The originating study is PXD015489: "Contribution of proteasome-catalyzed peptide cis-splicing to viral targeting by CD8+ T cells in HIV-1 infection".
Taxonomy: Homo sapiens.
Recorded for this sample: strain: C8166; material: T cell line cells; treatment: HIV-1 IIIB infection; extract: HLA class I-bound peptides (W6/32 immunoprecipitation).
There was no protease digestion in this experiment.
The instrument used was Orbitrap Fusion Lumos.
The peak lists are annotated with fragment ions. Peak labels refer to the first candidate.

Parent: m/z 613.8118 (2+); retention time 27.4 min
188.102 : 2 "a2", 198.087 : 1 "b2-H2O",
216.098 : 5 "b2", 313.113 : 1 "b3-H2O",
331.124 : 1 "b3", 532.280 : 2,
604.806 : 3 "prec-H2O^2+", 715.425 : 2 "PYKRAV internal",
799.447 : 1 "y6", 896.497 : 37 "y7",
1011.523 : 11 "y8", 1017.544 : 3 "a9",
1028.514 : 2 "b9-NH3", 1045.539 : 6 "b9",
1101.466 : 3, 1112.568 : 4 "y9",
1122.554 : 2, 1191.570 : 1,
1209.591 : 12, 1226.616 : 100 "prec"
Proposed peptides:
  NTDPYKRAVY (near certain, 99%)
Modifications: none
Molecular formula: C55H83N15O17
Calculated monoisotopic mass: 1225.6091 Da
Precursor mass error: -0.1 ppm
Share of listed intensity explained: 90%
Bonds covered: 5 of 9
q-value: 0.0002
Protein: Nuclear pore complex protein Nup93 (NUP93, Q8N1F7)
Organism: Homo sapiens
Precursor neutral mass: 1225.609 Da
Residues the ladder does not order: Y5-V9